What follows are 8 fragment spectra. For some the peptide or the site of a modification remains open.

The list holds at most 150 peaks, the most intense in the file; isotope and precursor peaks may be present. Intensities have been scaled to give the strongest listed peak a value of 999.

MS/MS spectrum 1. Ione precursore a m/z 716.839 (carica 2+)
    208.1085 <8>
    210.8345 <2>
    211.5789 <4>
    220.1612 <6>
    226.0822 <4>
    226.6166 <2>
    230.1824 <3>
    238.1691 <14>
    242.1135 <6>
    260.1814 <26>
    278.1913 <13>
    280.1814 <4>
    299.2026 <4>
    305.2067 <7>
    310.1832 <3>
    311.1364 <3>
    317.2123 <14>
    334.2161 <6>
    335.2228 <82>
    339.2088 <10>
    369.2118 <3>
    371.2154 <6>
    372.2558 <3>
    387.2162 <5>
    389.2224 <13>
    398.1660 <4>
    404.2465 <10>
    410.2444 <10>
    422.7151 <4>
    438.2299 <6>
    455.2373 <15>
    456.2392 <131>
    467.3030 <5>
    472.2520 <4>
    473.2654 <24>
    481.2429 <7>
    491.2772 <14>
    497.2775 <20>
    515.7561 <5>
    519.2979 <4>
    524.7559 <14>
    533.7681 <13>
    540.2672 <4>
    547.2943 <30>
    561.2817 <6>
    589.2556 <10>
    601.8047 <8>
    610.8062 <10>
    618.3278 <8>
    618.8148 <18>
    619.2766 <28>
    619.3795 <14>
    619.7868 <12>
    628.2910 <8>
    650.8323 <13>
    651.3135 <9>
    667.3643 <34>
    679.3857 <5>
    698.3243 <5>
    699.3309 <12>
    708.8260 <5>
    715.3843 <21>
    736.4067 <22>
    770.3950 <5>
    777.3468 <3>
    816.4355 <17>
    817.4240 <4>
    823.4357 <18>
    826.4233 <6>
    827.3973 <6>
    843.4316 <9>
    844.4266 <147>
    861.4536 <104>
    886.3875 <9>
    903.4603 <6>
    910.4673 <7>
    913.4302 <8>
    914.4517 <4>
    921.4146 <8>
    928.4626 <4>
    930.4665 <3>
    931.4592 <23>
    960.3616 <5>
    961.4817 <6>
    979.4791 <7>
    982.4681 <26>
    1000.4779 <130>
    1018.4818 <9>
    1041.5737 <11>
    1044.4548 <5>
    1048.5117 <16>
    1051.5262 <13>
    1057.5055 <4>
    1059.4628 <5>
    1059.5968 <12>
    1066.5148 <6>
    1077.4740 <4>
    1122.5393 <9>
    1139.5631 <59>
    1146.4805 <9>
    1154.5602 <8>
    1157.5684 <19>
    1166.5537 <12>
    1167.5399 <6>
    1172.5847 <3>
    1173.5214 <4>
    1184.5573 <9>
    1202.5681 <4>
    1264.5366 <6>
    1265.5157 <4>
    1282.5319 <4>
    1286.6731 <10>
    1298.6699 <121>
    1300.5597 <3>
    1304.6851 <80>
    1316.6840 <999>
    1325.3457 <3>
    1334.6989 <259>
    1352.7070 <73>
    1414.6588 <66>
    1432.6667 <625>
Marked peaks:
ion	m/z
y2+	238.1691
y3+	335.2228
y5+	589.2556
y8+	886.3875
y10+	1044.4548
b2+	260.1814
b3+	389.2224
b5+	547.2943
b8+	844.4266
b8++	422.7151
b9+	931.4592
b12+	1282.5319
y2-H2O+	220.1612
y3-H2O+	317.2123
y4-H3PO4+	404.2465
y5-H3PO4+	491.2772
y12-H3PO4+	1172.5847
b3-H2O+	371.2154
b8-H2O+	826.4233
b8-NH3+	827.3973
b10-H3PO4+	1000.4779
b12-H3PO4+	1184.5573
b12-H2O+	1264.5366
b12-NH3+	1265.5157
a5+	519.2979
a8+	816.4355
a9+	903.4603
precursor+	1432.6667
What it could be:
#1 R[+6.0201]PESAPAESS[+79.9663]PSK[+4.0251]	90%
PTMs: a heavy SILAC label on R1, phosphorylation on S10 and a SILAC label on K13
Elemental formula: C49[13C]6H88[2H]4N17O25P
Cleavages seen: 8 of 12
Stretches of unproven order: R1-P2, S4-A5, P6-E8

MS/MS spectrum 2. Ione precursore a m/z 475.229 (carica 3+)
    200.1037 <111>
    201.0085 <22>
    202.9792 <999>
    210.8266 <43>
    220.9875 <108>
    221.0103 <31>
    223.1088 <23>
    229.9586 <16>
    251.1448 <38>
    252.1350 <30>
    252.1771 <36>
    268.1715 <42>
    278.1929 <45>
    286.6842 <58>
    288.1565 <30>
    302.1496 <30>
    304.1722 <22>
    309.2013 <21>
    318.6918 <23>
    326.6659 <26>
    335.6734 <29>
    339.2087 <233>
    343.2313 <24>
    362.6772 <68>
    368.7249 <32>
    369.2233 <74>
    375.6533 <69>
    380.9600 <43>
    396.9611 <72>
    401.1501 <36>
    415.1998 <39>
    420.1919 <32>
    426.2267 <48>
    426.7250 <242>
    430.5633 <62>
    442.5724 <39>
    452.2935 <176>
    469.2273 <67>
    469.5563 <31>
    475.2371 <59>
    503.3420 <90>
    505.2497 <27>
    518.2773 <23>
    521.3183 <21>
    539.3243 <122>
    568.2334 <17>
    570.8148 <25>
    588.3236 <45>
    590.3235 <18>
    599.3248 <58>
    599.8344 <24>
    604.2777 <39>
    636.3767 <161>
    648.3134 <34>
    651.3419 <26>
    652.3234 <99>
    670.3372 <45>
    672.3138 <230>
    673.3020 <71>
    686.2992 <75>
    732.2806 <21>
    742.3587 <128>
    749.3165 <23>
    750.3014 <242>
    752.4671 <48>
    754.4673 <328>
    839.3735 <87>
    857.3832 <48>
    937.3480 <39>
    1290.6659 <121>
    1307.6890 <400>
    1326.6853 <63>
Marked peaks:
ion	m/z
y2+	268.1715
y3+	339.2087
y4+	452.2935
y5+	539.3243
y6+	636.3767
y6++	318.6918
y12++	648.3134
y2-NH3+	251.1448
y5-H2O+	521.3183
y11-H3PO4++	570.8148
y12-H3PO4++	599.3248
b6-NH3+	604.2777
b6-H2O++	302.1496
precursor-H3PO4+++	442.5724
precursor-H2O+++	469.2273
precursor+++	475.2371
precursor-H2O+++ isotope	469.5563
y12-H3PO4++ isotope	599.8344
What it could be:
#1 QGSGR[+6.0201]ES[+79.9663]PSLASR[+6.0201]	95%
PTMs: a heavy SILAC label on R5, phosphorylation on S7 and a heavy SILAC label on R13
Elemental formula: C40[13C]12H91N20O24P
Cleavages seen: 6 of 12
Stretches of unproven order: G2-S7, S12-R13

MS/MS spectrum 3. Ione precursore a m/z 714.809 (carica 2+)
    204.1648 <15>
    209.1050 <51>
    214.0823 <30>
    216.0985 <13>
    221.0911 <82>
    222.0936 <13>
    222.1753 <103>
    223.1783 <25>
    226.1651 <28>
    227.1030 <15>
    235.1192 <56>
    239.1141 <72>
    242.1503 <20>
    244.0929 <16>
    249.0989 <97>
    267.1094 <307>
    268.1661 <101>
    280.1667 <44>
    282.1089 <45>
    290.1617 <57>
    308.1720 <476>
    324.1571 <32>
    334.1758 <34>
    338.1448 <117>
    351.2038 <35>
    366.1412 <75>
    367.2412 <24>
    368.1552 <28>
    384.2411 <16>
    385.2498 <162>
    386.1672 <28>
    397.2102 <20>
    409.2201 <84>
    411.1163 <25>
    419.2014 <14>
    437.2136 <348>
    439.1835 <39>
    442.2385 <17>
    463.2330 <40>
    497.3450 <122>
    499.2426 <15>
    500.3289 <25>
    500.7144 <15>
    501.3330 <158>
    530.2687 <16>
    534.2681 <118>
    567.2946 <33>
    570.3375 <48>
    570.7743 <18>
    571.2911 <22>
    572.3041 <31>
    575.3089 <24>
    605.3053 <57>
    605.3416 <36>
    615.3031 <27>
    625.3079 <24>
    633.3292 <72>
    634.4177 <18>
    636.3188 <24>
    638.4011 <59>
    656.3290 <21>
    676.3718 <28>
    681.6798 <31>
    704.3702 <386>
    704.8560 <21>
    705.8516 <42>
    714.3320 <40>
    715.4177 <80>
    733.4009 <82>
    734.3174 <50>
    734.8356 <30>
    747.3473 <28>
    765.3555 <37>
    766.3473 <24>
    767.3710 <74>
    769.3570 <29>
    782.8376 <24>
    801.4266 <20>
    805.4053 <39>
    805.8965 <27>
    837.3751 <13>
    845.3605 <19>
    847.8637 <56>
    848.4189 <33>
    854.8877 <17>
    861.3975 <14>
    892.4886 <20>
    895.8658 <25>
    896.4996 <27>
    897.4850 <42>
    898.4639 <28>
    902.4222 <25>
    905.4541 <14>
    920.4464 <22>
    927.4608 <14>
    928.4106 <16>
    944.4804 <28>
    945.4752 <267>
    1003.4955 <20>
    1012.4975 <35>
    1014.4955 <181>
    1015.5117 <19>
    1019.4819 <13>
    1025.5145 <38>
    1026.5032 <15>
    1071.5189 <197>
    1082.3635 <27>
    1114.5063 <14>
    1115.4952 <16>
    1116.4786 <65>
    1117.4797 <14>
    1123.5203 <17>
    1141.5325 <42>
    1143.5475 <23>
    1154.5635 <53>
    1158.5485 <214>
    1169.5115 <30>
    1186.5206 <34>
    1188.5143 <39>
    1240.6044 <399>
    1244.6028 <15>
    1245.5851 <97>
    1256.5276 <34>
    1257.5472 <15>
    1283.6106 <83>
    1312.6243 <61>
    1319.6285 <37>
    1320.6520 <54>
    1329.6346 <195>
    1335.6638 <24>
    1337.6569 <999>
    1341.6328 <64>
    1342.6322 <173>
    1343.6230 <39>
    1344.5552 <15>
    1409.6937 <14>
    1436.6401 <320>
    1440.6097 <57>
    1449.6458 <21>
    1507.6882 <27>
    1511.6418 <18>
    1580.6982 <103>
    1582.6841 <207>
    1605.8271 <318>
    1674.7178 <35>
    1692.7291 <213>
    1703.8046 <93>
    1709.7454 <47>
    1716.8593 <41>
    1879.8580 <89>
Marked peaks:
ion	m/z
y3+	385.2498
y5+	570.3375
y6+	733.4009
y7+	848.4189
y8+	945.4752
y10+	1169.5115
y11+	1256.5276
y3-H2O+	367.2412
y8-H2O+	927.4608
y9-H3PO4+	1014.4955
y10-H3PO4+	1071.5189
y11-H3PO4+	1158.5485
y12-H3PO4++	615.3031
b5-H3PO4+	386.1672
y9-H3PO4+ isotope	1015.5117
y11+ isotope	1257.5472
What it could be:
#1 TASGS[+79.9663]PDYGQPHK[+4.0251]	85%
PTMs: phosphorylation on S5 and a SILAC label on K13
Elemental formula: C57H82[2H]4N17O24P
Cleavages seen: 7 of 12
Stretches of unproven order: T1-A2, G4-S5, G9-Q10, P11-K13

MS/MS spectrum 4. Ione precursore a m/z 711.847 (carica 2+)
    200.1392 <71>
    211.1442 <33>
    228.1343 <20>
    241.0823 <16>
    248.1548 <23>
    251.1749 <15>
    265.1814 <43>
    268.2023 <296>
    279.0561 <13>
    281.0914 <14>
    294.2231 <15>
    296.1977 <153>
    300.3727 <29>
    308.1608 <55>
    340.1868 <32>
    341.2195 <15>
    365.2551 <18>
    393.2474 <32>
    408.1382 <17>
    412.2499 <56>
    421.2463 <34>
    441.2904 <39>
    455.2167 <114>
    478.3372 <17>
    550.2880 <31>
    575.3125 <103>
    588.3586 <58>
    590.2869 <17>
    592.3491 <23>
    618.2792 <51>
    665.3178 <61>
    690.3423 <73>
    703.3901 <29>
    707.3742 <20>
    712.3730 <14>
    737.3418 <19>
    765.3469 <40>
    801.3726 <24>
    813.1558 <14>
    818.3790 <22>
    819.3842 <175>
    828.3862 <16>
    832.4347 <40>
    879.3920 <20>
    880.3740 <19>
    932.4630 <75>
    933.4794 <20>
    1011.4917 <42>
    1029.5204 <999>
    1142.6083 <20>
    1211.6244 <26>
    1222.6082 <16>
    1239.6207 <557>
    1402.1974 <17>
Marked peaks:
ion	m/z
y2+	265.1814
y3+	412.2499
y4+	575.3125
y5+	690.3423
y6+	819.3842
y7+	932.4630
y8+	1029.5204
y9+	1142.6083
b2+	281.0914
y2-NH3+	248.1548
y6-H2O+	801.3726
y10-H3PO4+	1211.6244
b3-H3PO4+	296.1977
b4-H3PO4+	393.2474
int(LP)	211.1442
int(PIE)	340.1868
int(EDY)	408.1382
int(PIED)	455.2167
int(PIEDY)	618.2792
int(PIEDYF)	765.3469
y7+ isotope	933.4794
What it could be:
#1 IS[+79.9663]LPIEDYFNK[+4.0251]	99%
PTMs: phosphorylation on S2 and a SILAC label on K11
Elemental formula: C63H92[2H]4N13O22P
Cleavages seen: 8 of 10
Stretches of unproven order: I1-S2, N10-K11

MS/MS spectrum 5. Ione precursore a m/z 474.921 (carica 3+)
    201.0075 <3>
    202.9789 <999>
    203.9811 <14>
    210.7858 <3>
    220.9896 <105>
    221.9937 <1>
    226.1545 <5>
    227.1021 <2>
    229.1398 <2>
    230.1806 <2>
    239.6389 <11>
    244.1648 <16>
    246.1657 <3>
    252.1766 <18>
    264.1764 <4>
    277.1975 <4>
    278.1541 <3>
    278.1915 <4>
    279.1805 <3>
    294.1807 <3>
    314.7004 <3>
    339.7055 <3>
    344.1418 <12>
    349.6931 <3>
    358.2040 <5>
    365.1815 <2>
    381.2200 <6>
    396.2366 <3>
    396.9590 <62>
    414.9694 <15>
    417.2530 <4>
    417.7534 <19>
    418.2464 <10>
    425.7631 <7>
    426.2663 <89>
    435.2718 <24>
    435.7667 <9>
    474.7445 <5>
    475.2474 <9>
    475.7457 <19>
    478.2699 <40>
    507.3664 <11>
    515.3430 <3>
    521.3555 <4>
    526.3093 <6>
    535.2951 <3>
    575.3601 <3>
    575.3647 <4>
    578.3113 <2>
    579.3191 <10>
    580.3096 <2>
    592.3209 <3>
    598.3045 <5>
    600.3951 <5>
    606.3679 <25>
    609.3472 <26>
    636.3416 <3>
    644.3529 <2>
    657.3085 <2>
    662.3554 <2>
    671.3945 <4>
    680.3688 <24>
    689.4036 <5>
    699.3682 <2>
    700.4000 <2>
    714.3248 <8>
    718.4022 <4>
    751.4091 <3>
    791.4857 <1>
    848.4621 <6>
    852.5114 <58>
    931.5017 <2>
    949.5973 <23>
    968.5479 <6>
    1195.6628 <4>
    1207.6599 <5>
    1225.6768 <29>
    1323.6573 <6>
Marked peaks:
ion	m/z
y2+	252.1766
y3+	381.2200
y4+	478.2699
y4++	239.6389
y5+	579.3191
y6+	680.3688
y7+	751.4091
y8+	848.4621
y6-H2O+	662.3554
y9-H3PO4+	931.5017
What it could be:
#1 K[+4.0251]EK[+4.0251]T[+79.9663]PATTPEAR[+6.0201]	85%
PTMs: a SILAC label on K1, a SILAC label on K3, phosphorylation on T4 and a heavy SILAC label on R12
Elemental formula: C50[13C]6H90[2H]8N17O23P
Cleavages seen: 7 of 11
Stretches of unproven order: K1-T4, A11-R12

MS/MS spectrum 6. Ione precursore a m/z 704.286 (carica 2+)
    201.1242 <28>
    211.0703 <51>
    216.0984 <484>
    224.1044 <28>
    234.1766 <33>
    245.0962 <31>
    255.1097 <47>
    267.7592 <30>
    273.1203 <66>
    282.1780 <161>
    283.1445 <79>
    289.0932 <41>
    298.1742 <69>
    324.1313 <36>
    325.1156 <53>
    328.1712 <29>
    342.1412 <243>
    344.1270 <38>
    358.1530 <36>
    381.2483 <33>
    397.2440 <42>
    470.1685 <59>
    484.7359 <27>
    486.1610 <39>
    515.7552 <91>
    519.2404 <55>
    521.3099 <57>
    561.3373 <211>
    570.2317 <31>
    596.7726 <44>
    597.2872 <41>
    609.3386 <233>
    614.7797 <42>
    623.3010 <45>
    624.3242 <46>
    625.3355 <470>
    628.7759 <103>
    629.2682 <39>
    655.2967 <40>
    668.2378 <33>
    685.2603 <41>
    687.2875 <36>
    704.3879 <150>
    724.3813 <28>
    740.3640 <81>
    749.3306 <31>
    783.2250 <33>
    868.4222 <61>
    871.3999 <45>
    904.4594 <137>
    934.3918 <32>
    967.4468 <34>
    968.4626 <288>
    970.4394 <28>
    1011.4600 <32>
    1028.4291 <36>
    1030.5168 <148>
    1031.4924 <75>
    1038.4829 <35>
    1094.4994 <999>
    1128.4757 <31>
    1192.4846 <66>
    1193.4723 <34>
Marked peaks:
ion	m/z
y2+	282.1780
y3+	381.2483
y5+	625.3355
y6+	740.3640
y7+	871.3999
y8+	968.4626
y8++	484.7359
y10+	1192.4846
b2+	216.0984
b3+	273.1203
b7+	783.2250
y5-CH4SO+	561.3373
y8-CH4SO+	904.4594
y9-H3PO4++	519.2404
y10-H3PO4+	1094.4994
y10-CH4SO+	1128.4757
b3-H2O+	255.1097
b4-H3PO4+	342.1412
b6-H3PO4+	570.2317
b7-H3PO4+	685.2603
b10-H3PO4+	1028.4291
precursor-H3PO4++	655.2967
int(PM[+15.9949])	245.0962
int(PMD)	344.1270
int(PMDPM[+15.9949]V)	687.2875
y10+ isotope	1193.4723
What it could be:
#1 SQGS[+79.9663]PMDPM[+15.9949]VMK[+4.0251]	65%
#2 SQGS[+79.9663]PMDPMVM[+15.9949]K[+4.0251]	30%
These differ only in where the modification sits.

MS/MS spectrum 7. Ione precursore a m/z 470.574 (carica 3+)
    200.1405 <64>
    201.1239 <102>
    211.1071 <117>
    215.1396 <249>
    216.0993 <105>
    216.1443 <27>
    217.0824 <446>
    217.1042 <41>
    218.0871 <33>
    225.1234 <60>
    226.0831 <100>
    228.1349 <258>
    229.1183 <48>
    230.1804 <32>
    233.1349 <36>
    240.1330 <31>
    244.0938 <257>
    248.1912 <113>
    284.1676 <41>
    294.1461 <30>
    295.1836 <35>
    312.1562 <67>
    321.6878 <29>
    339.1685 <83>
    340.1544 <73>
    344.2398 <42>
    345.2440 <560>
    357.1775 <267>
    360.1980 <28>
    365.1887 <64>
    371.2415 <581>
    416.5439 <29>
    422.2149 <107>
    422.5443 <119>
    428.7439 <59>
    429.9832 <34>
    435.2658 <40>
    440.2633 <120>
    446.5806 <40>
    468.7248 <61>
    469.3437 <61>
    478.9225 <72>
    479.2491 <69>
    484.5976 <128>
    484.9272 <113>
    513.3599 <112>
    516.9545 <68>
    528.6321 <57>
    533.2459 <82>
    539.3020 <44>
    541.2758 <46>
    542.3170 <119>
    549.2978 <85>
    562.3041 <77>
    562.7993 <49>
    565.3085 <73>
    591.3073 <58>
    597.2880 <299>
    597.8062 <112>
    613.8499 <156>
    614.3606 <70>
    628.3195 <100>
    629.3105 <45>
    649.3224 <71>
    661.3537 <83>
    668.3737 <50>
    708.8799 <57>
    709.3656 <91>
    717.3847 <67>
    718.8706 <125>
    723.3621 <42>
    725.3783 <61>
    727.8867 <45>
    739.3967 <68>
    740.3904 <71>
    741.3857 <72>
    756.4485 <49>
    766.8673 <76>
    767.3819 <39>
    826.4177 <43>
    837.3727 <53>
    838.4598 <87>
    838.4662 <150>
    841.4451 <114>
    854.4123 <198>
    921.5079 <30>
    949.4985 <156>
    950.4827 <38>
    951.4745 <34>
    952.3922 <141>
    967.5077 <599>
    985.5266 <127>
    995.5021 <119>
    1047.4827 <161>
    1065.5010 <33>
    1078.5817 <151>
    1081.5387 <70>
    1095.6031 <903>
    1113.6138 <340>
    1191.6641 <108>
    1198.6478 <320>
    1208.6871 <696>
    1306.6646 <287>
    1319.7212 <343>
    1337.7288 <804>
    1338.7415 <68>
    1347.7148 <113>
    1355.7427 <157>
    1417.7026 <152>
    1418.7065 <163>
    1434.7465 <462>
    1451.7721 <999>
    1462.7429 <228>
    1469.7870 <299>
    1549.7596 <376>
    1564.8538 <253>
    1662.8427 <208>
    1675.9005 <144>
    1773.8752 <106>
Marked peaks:
ion	m/z
y2+	248.1912
y3+	345.2440
y10++	591.3073
b2+	229.1183
b8++	468.7248
b9+	1065.5010
b9++	533.2459
y2-H2O+	230.1804
y10-H3PO4++	542.3170
y11-H3PO4+	1198.6478
b2-H2O+	211.1071
b7-H3PO4+	741.3857
b8-H3PO4+	838.4598
b9-H3PO4+	967.5077
b9-H2O+	1047.4827
a2+	201.1239
What it could be:
#1 IDSR[+6.0201]PPS[+79.9663]PEPPK[+4.0251]	60%

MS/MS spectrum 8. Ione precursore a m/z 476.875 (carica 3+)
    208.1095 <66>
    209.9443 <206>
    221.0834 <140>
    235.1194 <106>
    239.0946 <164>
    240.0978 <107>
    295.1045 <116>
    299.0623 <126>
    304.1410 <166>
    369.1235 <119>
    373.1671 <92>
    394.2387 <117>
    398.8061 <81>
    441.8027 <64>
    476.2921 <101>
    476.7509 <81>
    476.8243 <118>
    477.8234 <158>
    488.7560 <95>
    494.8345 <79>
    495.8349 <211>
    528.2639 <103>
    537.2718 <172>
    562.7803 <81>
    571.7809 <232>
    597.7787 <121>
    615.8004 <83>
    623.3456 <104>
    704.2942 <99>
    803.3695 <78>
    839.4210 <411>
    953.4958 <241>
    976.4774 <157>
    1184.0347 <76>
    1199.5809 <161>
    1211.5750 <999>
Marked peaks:
ion	m/z
y3+	394.2387
y5+	623.3456
y7+	839.4210
y8+	976.4774
y9++	537.2718
y9-H2O++	528.2639
y10-H3PO4++	571.7809
What it could be:
#1 TSS[+79.9663]PHSETQGWK[+4.0251]	85%
PTMs: phosphorylation on S3 and a SILAC label on K12
Elemental formula: C57H82[2H]4N17O24P
Cleavages seen: 5 of 11
Stretches of unproven order: T1-S3, S6-E7, T8-Q9, G10-K12

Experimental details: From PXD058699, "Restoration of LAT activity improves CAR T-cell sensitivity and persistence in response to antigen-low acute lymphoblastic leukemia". The sample was sourced from Homo sapiens. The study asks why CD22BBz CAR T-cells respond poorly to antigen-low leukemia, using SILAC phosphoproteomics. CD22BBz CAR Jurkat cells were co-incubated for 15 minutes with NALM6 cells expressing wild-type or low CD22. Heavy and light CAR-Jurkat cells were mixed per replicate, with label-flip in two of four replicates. The digestion used trypsin. Instrument used: Q Exactive HF-X. These are deconvoluted peaks, so an ion of higher charge, the precursor included, can appear at its 1+ m/z.